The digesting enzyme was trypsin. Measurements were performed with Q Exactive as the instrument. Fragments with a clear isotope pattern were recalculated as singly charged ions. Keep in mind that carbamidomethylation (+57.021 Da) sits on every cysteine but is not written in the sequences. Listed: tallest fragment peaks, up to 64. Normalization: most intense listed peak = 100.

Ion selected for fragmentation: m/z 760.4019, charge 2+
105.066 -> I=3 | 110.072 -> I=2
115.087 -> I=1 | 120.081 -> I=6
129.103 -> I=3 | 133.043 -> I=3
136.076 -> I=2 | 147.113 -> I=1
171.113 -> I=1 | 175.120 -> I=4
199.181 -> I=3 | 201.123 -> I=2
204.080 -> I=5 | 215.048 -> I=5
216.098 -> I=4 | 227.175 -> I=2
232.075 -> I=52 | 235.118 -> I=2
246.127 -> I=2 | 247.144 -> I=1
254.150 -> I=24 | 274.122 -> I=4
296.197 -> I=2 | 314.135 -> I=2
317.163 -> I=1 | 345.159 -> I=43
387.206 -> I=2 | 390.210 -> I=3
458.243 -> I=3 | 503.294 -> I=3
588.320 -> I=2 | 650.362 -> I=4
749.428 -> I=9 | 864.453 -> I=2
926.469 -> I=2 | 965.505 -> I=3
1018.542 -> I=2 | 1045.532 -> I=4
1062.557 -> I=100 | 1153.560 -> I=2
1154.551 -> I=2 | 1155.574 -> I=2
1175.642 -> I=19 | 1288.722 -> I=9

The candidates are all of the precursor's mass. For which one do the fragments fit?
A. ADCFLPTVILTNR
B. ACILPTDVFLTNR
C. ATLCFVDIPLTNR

B. b and y ion matches: 3 for A, 14 for B and 3 for C.

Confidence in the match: 0.99
Peaks accounted for:
imm F 120.081
imm C(cam) 133.043
y1 175.120
int IL-CO 199.181
a2 204.080
int TN 216.098
int IL 227.175
b2 232.075
int CI-CO 246.127
int VF 247.144
int CI 274.122
int PTD 314.135
a3 317.163
b3 345.159
int CIL 387.206
y3 390.210
b4 458.243
y4 503.294
y10²⁺ 588.320
y5 650.362
y6 749.428
y7 864.453
y8 965.505
y9-NH3 1045.532
y9 1062.557
y10 1175.642
y11 1288.722